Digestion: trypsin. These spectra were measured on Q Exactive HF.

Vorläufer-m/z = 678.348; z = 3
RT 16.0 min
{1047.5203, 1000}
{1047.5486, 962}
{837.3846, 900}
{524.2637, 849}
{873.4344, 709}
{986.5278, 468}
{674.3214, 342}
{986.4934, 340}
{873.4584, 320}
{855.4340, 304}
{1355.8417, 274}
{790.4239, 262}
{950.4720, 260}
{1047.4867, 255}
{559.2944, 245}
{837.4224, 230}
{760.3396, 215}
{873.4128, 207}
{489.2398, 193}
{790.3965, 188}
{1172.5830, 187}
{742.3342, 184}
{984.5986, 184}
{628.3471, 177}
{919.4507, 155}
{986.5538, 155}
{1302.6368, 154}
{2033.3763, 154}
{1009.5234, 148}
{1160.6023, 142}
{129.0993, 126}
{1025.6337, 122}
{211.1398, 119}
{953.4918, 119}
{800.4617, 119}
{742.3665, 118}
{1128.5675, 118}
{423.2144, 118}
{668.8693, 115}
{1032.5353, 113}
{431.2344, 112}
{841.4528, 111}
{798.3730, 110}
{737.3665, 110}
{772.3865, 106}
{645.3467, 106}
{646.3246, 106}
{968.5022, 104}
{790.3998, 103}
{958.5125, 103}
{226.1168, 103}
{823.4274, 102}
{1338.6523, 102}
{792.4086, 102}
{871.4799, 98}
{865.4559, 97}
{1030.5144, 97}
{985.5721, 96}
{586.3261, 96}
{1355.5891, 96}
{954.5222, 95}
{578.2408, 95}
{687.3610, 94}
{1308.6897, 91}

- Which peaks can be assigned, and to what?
  431.23 y(4)+
524.26 y(9)++
559.29 y(5)+
628.35 y(11)-H2O++
674.32 y(6)+
742.33 b(8)-H2O+
760.34 b(8)+
837.38 y(7)+
855.43 b(9)-H2O+
873.43 b(9)+
873.46 y(16)++
950.47 y(8)+
968.50 b(10)-H2O+
986.53 b(10)+
1047.52 y(9)+
1160.60 y(10)+

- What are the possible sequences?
  DATDKGATLIPLYDQGQAR - almost certain, 99%

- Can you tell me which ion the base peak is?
  m/z: 1047.5203 | Ion: y(9)+ | Description: the last 9 residues (PLYDQGQAR), charge 1+

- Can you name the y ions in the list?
  y4, y5, y6, y7, y8, y9, y10 and y16.